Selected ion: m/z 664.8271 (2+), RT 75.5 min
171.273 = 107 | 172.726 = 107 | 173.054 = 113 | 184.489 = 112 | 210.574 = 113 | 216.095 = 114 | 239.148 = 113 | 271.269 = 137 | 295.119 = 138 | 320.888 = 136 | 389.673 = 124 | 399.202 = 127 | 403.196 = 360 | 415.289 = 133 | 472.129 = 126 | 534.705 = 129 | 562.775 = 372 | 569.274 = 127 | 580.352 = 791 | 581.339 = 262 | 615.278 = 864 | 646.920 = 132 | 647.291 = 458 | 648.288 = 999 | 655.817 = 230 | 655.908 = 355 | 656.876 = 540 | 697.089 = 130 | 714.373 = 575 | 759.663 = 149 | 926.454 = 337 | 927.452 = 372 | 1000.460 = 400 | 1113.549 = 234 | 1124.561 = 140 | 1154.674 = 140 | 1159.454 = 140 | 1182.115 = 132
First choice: SQIKQEPDPTW (prob. 99%)
Bond coverage: 5 of 10; Protein match: General transcription factor II-I (GTF2I, P78347); Protein positions: 988-998; Organism: Homo sapiens; Measured neutral mass: 1327.640 Da; Stretches of unproven order: S1-Q2, K4-E6, P7-D8, P9-T10
Ion assignments: b2+ = 216.095, y3+ = 403.196, b10++ = 562.775, y5+ = 615.278, precursor-H2O++ = 655.817, b6+ = 714.373, b8+ = 926.454, b8+ iso1 = 927.452, y8+ = 1000.460, y9+ = 1113.549, b10+ = 1124.561

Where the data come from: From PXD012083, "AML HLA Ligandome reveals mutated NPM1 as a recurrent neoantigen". Sample organism: Homo sapiens. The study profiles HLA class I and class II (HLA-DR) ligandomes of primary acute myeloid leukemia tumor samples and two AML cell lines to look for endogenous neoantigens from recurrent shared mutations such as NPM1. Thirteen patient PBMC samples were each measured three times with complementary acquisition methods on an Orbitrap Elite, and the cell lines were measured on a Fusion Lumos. Experimental condition: material: peripheral blood mononuclear cells; clinical group: acute myeloid leukemia; extract: HLA-bound peptides (immunoprecipitation). Enzyme: none (no digestion step). Precursor fragmentation: CID.